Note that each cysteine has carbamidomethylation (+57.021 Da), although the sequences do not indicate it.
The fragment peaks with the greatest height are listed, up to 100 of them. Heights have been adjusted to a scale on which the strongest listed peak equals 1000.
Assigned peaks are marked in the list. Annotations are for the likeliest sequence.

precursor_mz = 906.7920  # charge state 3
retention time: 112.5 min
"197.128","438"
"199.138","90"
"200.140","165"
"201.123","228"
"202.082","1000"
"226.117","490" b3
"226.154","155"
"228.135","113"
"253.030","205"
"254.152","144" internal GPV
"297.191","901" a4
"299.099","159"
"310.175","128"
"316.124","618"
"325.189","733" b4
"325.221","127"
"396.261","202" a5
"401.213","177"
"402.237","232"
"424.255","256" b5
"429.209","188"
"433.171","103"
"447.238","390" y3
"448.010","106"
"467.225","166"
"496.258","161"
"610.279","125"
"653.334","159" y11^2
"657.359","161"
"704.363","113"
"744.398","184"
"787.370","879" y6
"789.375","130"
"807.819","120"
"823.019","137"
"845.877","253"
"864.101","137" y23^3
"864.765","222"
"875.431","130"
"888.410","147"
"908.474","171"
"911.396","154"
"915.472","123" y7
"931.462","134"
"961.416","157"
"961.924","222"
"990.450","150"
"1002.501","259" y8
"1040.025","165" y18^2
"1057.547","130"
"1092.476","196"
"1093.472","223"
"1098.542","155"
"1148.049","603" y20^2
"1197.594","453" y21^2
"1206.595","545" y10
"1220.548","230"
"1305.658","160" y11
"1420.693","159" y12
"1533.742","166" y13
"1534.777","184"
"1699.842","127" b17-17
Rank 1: AGPVVTDNGNFIIDVGFSKPQDWNK
Estimated probability: 99%
Formula: C123H184N32O38
Intensity explained: 46%
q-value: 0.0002
Protein: Ribose-5-phosphate isomerase (NEMVEDRAFT_v1g247895, A7SX61)
Protein's organism: Nematostella vectensis

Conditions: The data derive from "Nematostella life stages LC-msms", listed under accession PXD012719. Species of origin: Nematostella vectensis. The proteins underwent trypsin digestion. The instrument in this experiment was Q Exactive; ions were fragmented by HCD.